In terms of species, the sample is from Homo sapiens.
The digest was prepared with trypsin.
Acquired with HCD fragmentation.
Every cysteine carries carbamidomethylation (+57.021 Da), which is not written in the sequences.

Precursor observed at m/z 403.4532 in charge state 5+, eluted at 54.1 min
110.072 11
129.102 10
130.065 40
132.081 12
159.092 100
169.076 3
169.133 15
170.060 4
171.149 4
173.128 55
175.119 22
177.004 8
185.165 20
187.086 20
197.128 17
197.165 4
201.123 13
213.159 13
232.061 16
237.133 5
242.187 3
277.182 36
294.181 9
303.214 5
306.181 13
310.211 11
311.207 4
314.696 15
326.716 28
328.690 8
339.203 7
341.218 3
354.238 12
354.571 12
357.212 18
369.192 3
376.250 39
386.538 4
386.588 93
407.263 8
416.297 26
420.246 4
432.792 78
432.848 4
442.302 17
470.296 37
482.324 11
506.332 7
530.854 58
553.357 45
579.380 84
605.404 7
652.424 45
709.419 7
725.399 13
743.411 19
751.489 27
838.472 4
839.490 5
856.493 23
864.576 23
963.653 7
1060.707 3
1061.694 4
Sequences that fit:
  KLDLWSLPPVLVVHLKR (firm, 99%)
PTMs: none | Formula: C97H161N25O21 | Precursor error: -0.1 ppm | Backbone bonds with an ion: 15 of 16 | Measured neutral mass: 2012.230 Da | Residues the ladder does not order: K1-L2
Ion assignments: y1 at 175.119, y2 at 303.214, y3 at 416.297, y4 at 553.357, y4++ at 277.182, y5 at 652.424, y5++ at 326.716, y6 at 751.489, y6++ at 376.250, y7 at 864.576, y7++ at 432.792, y8 at 963.653, y8++ at 482.324, y9 at 1060.707, y9++ at 530.854, y9+++ at 354.238, y10++ at 579.380, y10+++ at 386.588, b2 at 242.187, b3 at 357.212, b4 at 470.296, b5++ at 328.690, b6 at 743.411, b7 at 856.493, b3-H2O at 339.203, b6-H2O at 725.399, a4 at 442.302, internal-PV-CO at 169.133, internal-SL-CO at 173.128, internal-VL-CO at 185.165, internal-PV at 197.128, internal-SL at 201.123, internal-VL at 213.159, internal-VH at 237.133, internal-PPV at 294.181, internal-PVL at 310.211, internal-LPPV at 407.263, internal-PPVLV at 506.332, internal-PPVLVV at 605.404, Imm-H at 110.072, Imm-W at 159.092, y9+++ isotope at 354.571